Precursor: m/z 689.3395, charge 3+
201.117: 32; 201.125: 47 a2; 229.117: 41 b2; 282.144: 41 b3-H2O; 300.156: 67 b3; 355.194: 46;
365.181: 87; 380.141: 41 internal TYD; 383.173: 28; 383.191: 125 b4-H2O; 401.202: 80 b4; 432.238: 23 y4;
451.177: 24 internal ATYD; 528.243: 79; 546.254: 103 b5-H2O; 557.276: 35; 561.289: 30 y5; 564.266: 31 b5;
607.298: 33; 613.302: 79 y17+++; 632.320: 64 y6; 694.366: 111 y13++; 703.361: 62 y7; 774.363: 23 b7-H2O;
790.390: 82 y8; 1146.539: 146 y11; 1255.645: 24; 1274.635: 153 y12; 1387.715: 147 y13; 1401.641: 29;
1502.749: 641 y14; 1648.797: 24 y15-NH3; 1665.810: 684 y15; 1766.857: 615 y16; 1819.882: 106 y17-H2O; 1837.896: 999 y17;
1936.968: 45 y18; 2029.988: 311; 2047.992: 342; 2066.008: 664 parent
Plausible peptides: {"EVATYDLKPQMSAAEVADK": "confident, 99%"}
Modified residues: none
Chemical formula: C89H144N22O32S
Source protein: 2,3-bisphosphoglycerate-independent phosphoglycerate mutase (gpmI, B2UMU5)
Species: Akkermansia muciniphila

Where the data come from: Biological source: Akkermansia muciniphila ATCC BAA-835. The enzyme used for digestion was trypsin. The instrument in this experiment was timsTOF Pro.